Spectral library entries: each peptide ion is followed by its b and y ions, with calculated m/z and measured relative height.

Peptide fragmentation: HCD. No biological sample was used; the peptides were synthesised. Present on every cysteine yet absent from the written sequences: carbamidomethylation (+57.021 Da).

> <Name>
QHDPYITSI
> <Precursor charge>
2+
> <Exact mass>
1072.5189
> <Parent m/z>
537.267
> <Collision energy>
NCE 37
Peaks
110.07  9 = immonium H, 132.10  60 = y1+, 219.13  100 = y2+, 266.12  27 = b2+, 320.18  8 = y3+, 381.15  48 = b3+
478.20  12 = b4+, 641.27  35 = b5+, 754.35  12 = b6+

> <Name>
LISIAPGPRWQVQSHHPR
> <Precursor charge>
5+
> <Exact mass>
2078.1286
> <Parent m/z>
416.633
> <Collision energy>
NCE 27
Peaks
137.08  1 = y3+++, 175.12  10 = y1+, 205.12  6 = y3++, 227.18  14 = b2+, 272.17  21 = y2+, 273.65  4 = y4++
314.21  15 = b3+, 317.16  1 = y5++, 392.20  2 = y9+++, 409.23  14 = y3+, 427.29  4 = b4+, 430.73  3 = y7++
476.58  23 = y11+++, 495.59  33 = y12+++, 498.33  3 = b5+, 527.94  100 = y13+++, 546.29  10 = y4+, 551.62  10 = y14+++
587.80  2 = y9++, 618.33  2 = y16+++, 633.32  18 = y5+, 714.37  8 = y11++, 742.88  10 = y12++, 761.38  8 = y6+
791.41  4 = y13++, 826.93  1 = y14++, 860.45  1 = y7+, 1174.59  1 = y9+

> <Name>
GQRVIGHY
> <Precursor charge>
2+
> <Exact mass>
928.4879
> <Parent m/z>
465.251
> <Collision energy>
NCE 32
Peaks
182.08  14 = y1+, 186.09  5 = b2+, 319.14  23 = y2+, 342.19  16 = b3+, 372.71  1 = y6++, 374.71  37 = b7++
376.16  14 = y3+, 436.74  1 = y7++, 441.26  12 = b4+, 489.25  4 = y4+, 554.34  26 = b5+, 588.31  4 = y5+
611.36  100 = b6+, 744.42  3 = y6+, 748.42  18 = b7+

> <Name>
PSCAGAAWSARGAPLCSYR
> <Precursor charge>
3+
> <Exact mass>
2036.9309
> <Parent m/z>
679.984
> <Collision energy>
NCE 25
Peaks
175.12  6 = y1+, 185.09  22 = b2+, 345.12  9 = b3+, 416.16  6 = b4+, 615.26  4 = b7+, 619.31  8 = y11++
712.35  13 = y12++, 747.87  21 = y13++, 783.39  22 = y14++, 811.90  68 = y15++, 847.41  76 = y16++, 927.43  97 = y17++
970.95  100 = y18++, 1243.56  4 = b13+

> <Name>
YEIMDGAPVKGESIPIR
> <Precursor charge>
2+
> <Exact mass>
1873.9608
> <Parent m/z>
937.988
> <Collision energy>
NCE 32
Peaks
175.12  13 = y1+, 288.20  1 = y2+, 293.11  80 = b2+, 385.26  27 = y3+, 406.20  23 = b3+, 450.27  5 = y8++
498.34  4 = y4+, 537.24  1 = b4+, 548.33  21 = y10++, 583.85  3 = y11++, 585.37  13 = y5+, 612.36  16 = y12++
652.26  4 = b5+, 669.87  8 = y13++, 709.29  2 = b6+, 714.41  3 = y6+, 735.39  16 = y14++, 771.44  30 = y7+
780.32  4 = b7+, 791.93  19 = y15++, 856.46  4 = y16++, 899.53  18 = y8+, 998.60  5 = y9+, 1095.65  100 = y10+
1166.69  8 = y11+, 1223.71  29 = y12+, 1290.60  1 = b12+, 1338.74  23 = y13+, 1469.78  14 = y14+, 1490.72  2 = b14+
1582.86  4 = y15+

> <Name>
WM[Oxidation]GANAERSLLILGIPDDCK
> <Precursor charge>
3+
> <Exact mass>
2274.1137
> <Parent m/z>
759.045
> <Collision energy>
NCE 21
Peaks
147.11  7 = y1+, 307.14  5 = y2+, 334.12  12 = b2+, 459.22  7 = y8++, 566.76  16 = b10++, 623.31  46 = b11++
634.25  66 = y5+, 679.85  65 = b12++, 736.39  55 = b13++, 747.33  22 = y6+, 764.90  46 = b14++, 804.36  100 = y7+
821.44  31 = b15++, 917.44  34 = y8+, 971.51  42 = y18++, 1030.52  17 = y9+, 1143.61  8 = y10+

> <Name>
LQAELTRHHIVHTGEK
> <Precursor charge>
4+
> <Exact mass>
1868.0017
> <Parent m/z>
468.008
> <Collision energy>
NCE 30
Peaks
147.11  15 = y1+, 217.62  1 = y4++, 242.15  23 = b2+, 276.16  2 = y2+, 286.15  5 = y5++, 313.19  2 = b3+
333.18  7 = y3+, 335.68  3 = y6++, 392.22  4 = y7++, 434.22  18 = y4+, 438.91  1 = y11+++, 442.23  1 = b4+
460.75  20 = y8++, 475.26  2 = b8++, 476.60  10 = y12+++, 519.61  11 = y13+++, 543.29  100 = y14+++, 543.79  8 = b9++
571.28  21 = y5+, 574.97  12 = b15+++, 585.98  16 = y15+++, 600.34  1 = b10++, 607.33  3 = y10++, 657.85  15 = y11++
670.35  33 = y6+, 714.40  24 = y12++, 778.92  13 = y13++, 783.44  16 = y7+, 814.44  5 = y14++, 920.49  3 = y8+
949.52  2 = b8+

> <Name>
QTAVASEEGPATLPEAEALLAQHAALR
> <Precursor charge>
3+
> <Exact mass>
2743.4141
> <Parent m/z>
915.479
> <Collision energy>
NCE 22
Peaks
175.12  10 = y1+, 230.11  23 = b2+, 301.15  21 = b3+, 400.22  37 = b4+, 471.26  24 = b5+, 558.29  8 = b6+
687.33  14 = b7+, 745.41  19 = y14++, 766.43  8 = y7+, 801.95  22 = y15++, 852.48  12 = y16++, 873.39  21 = b9+
936.52  96 = y18++, 965.03  100 = y19++, 1029.55  60 = y20++, 1041.48  8 = b11+, 1094.07  35 = y21++, 1137.59  78 = y22++
1173.11  81 = y23++, 1222.64  14 = y24++, 1258.16  19 = y25++, 1489.81  9 = y14+

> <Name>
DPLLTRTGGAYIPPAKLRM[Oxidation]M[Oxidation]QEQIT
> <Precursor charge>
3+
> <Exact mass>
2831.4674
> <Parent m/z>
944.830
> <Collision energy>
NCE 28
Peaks
120.07  3 = y1+, 213.09  2 = b2+, 233.15  6 = y2+, 326.17  9 = b3+, 361.21  3 = y3+, 439.26  4 = b4+
456.25  2 = b9++, 491.77  14 = b10++, 573.30  33 = b11++, 629.84  13 = b12++, 655.33  3 = y10++, 678.37  4 = b13++
739.38  5 = y12++, 787.91  100 = y13++, 844.45  3 = y14++, 911.49  5 = b9+, 961.05  4 = b18++, 982.53  27 = b10+
1145.59  51 = b11+, 1181.57  4 = y9+, 1236.64  7 = b22++, 1258.68  76 = b12+, 1300.67  7 = b23++, 1477.75  4 = y12+
1574.80  3 = y13+

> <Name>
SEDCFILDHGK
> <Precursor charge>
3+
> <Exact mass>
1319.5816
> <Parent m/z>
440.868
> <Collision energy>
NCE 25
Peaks
147.11  2 = y1+, 171.10  2 = y3++, 204.13  6 = y2+, 217.08  31 = b2+, 228.61  1 = y4++, 285.16  9 = y5++
341.19  16 = y3+, 341.70  5 = y6++, 415.23  5 = y7++, 456.22  23 = y4+, 492.14  9 = b4+, 495.25  20 = y8++
552.76  100 = y9++, 569.30  69 = y5+, 587.75  1 = b10++, 617.28  16 = y10++, 639.21  13 = b5+, 682.39  25 = y6+
752.29  3 = b6+, 829.46  20 = y7+, 989.49  1 = y8+

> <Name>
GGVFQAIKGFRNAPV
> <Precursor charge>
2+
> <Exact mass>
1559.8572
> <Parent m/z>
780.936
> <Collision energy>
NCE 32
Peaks
214.12  45 = b3+, 215.14  51 = y2+, 286.18  2 = y3+, 361.19  22 = b4+, 444.76  5 = y8++, 489.25  10 = b5+
501.30  2 = y9++, 536.82  4 = y10++, 556.32  13 = y5+, 560.28  34 = b6+, 581.33  2 = b11++, 600.85  11 = y11++
638.35  11 = b12++, 673.37  10 = b7+, 673.87  19 = b13++, 674.38  53 = y12++, 703.39  11 = y6+, 722.40  6 = b14++
723.91  5 = y13++, 752.43  2 = y14++, 760.41  100 = y7+, 801.46  1 = b8+, 858.48  9 = b9+, 888.51  93 = y8+
1001.59  57 = y9+, 1005.55  2 = b10+, 1072.63  71 = y10+, 1161.65  3 = b11+, 1200.68  26 = y11+, 1275.70  2 = b12+
1346.73  9 = b13+, 1347.75  13 = y12+

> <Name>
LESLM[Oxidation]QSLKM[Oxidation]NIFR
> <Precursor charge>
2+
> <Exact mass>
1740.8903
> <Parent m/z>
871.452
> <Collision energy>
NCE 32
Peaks
175.12  75 = y1+, 243.13  73 = b2+, 322.19  44 = y2+, 330.17  70 = b3+, 549.31  15 = y4+, 650.33  51 = y10++
696.35  44 = y5+, 750.39  67 = y12++, 824.44  47 = y6+, 937.53  25 = y7+, 1024.56  100 = y8+, 1152.62  80 = y9+
1299.65  18 = y10+

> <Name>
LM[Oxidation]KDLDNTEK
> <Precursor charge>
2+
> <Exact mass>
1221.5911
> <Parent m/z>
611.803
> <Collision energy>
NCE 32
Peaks
147.11  30 = y1+, 261.13  21 = b2+, 377.20  6 = y3+, 481.74  23 = y8++, 491.25  25 = y4+, 504.25  6 = b4+
555.26  55 = y9++, 606.27  15 = y5+, 719.36  24 = y6+, 732.36  5 = b6+, 834.38  62 = y7+, 962.48  100 = y8+
1076.49  5 = b9+, 1109.51  4 = y9+